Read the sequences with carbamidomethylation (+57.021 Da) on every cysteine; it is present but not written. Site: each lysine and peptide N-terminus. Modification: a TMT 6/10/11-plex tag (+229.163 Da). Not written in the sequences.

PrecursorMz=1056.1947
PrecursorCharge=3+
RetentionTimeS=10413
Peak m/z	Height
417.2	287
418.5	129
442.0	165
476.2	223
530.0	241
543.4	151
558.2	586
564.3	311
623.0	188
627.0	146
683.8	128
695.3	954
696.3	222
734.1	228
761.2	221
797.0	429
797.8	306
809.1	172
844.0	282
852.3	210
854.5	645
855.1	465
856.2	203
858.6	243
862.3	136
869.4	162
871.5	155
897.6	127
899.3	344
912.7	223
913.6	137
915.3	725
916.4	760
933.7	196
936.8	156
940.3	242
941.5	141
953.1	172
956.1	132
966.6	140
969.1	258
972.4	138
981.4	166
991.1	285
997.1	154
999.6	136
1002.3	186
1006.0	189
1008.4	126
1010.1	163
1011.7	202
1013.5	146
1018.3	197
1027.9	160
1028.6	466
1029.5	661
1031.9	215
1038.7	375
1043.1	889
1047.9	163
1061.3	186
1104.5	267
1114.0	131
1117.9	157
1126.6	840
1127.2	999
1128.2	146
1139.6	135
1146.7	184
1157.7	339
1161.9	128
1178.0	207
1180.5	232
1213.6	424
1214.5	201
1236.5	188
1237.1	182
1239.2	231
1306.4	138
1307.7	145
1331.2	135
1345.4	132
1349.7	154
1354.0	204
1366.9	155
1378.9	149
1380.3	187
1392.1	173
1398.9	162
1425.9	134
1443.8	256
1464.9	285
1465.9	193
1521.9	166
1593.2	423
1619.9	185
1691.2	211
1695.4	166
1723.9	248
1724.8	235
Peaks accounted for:
mz,ion
417.2,y3
558.2,b4
564.3,y4
695.3,y5
696.3,y5+i
797.0,b14²⁺
852.3,y15²⁺
854.5,b7
858.6,y6
915.3,y7
1006.0,b18²⁺
1028.6,y8
1126.6,b20²⁺
1213.6,y10
1214.5,y10+i
1366.9,b24-H2O²⁺
1443.8,y12
1464.9,b12
1465.9,b12+i
1521.9,b13
1723.9,b15
1724.8,b15+i
Peptide: TGGIPAQPWDIVGAMTQ[Deamidated]GQIGYMFQNR, 80%; else TGGIPAQPWDIVGAMTQGQ[Deamidated]IGYMFQNR, 10%
Same sequence; the site is what is uncertain.
From protein: Carbamate kinase (PAPYR_6208, A0ABQ8UFR7); Location: 69-95; Observed mass: 3165.562 Da

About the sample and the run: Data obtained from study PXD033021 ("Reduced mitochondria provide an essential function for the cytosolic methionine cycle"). Taxon: Paratrimastix pyriformis. Sample conditions: material: cells; tmt channels: differential centrifugation subcellular fractions (LOPIT). Protease for the digest: trypsin. Data were collected with CID fragmentation on Orbitrap Fusion. Fragments were measured at unit resolution, so match them within 0.5 m/z.